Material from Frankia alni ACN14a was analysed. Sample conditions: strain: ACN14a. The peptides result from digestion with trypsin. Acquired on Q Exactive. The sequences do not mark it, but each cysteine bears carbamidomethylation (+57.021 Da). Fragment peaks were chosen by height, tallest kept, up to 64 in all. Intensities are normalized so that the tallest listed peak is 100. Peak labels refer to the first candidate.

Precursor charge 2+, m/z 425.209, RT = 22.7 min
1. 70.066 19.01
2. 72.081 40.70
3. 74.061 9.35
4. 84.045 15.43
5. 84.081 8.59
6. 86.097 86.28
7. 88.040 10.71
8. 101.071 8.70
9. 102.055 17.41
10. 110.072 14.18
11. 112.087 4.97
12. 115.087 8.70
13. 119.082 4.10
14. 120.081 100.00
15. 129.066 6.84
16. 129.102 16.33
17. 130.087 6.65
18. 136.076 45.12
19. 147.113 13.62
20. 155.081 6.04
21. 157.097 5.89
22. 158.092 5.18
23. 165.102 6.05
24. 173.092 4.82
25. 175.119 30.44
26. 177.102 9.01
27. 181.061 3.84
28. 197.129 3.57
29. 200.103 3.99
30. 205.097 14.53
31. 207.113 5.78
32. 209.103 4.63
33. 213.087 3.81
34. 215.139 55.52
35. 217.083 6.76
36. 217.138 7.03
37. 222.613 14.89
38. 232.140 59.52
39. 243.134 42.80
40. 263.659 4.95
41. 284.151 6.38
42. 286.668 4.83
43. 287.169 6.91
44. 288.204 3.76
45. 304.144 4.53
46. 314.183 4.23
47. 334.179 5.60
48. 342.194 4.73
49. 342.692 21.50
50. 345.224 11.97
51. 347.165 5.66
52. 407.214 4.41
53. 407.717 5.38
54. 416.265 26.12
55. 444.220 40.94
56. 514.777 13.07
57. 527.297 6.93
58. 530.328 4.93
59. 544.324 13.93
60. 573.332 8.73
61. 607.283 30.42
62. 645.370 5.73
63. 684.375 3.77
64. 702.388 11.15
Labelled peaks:
175.119,y1+ +R
232.140,y2+ +G
347.165,y3+ +D
444.220,y4+ +P
222.613,y4++
607.283,y5+ +Y
304.144,y5++
243.134,b2+ +LE
158.092,y1-NH3+
215.139,a2+
213.087,int. PD
70.066,imm P
84.045,imm E-H2O
86.097,imm L/I
88.040,imm D
102.055,imm E
112.087,imm R-NH3
136.076,imm Y
Top candidate: LEYPDGR [firm, 99%]
Modifications: none; Elemental formula: C37H56N10O13; Theoretical neutral mass: 848.4028 Da; Share of listed intensity explained: 50%; Backbone bonds with an ion: 5 of 6; Organism: Frankia alni; Neutral mass: 848.403 Da
Looks chimeric with: FGTQAGLR [z=2] - b2+ 205.097, y2+ 288.204, y3+ 345.224, y5+ 544.324, y6+ 645.370, y7+ 702.388